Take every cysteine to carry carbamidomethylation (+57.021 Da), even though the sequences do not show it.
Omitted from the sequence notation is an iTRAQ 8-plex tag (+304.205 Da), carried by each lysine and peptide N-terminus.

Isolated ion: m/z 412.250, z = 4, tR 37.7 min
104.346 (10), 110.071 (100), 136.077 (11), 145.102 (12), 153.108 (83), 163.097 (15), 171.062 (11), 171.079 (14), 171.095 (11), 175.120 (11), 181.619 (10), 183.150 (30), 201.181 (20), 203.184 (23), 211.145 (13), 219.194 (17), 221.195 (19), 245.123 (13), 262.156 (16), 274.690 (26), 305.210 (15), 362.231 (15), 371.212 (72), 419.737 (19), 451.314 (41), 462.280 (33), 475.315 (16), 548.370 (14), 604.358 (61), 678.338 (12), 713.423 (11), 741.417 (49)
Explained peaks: 451.314: y(1) +K; 548.370: y(2) +P; 274.690: y(2)++; 362.231: b(1) +G; 475.315: b(2) +L; 604.358: b(3) +E; 741.417: b(4) +H; 371.212: b(4)++; 419.737: b(5)++ +P; 713.423: a(4); 183.150: internal PL-CO; 211.145: internal PL; 110.071: imm H; 305.210: intact tag
First choice: GLEHPLFPK (99%)
Chemical formula: C64[13C]14H124N18[15N]2O18; Backbone bonds with an ion: 7 of 8; Stretches of unproven order: L6-F7

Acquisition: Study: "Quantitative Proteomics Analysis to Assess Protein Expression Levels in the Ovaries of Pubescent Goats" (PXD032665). Biological source: Capra hircus. Experimental condition: strain: Anhui white goat; material: ovary; itraq mix: prepubertal and pubertal ovaries. Protease used: trypsin. Acquisition instrument: Q Exactive HF.